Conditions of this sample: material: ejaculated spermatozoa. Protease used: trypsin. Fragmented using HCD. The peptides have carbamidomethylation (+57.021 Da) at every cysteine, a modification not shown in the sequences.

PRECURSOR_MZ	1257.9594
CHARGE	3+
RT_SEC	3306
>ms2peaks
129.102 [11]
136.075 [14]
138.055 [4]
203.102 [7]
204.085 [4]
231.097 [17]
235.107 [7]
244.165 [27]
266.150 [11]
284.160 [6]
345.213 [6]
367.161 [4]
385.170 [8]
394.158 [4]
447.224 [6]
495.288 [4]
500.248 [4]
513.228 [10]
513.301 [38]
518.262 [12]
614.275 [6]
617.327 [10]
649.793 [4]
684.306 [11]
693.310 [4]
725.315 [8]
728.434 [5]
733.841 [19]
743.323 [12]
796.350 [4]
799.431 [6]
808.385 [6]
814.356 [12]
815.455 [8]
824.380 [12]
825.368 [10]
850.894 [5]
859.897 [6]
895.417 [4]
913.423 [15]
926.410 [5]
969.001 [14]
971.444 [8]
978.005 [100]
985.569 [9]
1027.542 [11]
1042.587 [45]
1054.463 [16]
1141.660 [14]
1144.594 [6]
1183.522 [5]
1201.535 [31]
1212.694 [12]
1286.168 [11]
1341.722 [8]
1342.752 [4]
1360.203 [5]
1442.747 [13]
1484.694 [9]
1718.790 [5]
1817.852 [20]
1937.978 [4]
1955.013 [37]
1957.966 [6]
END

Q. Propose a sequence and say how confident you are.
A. TEYSDKTTQFPSVYAVPGTEQTEAVGGLSSKPATPK
Match probability: 99%
Also possible: none

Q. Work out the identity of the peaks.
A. y(1)-18 129.10, immonium Y 136.08, a(2) 203.10, b(2) 231.10, internal YA 235.11, y(2) 244.17, internal PSV-18 266.15, internal PSV 284.16, y(3) 345.21, internal PGTE 385.17, b(3) 394.16, internal PSVY 447.22, y(5)-18 495.29, internal PGTEQ 513.23, y(5) 513.30, internal PSVYA 518.26, internal PGTEQT 614.28, internal PSVYAV 617.33, b(11)(2+) 649.79, b(12)-18(2+) 684.31, b(12)(2+) 693.31, y(7) 728.43, b(13)-18(2+) 733.84, y(8) 815.46, b(14)(2+) 824.38, b(7) 825.37, b(15)-18(2+) 850.89, b(15)(2+) 859.90, b(8) 926.41, y(20)-18(2+) 969.00, y(20)(2+) 978.01, y(10) 985.57, y(21)(2+) 1027.54, y(11) 1042.59, b(9) 1054.46, y(12) 1141.66, y(23)(2+) 1144.59, b(10)-18 1183.52, b(10) 1201.54, y(13) 1212.69, y(26)(2+) 1286.17, y(14) 1341.72, b(13) 1484.69, b(15) 1718.79, b(16) 1817.85, y(20)-17 1937.98, y(20) 1955.01

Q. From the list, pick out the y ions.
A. y2, y3, y5, y7, y8, y10, y11, y12, y13, y14, y20, y21, y23 and y26.

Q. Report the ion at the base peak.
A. The peak at m/z 978.005 is y(20)(2+): the last 20 residues (PGTEQTEAVGGLSSKPATPK), charge 2+.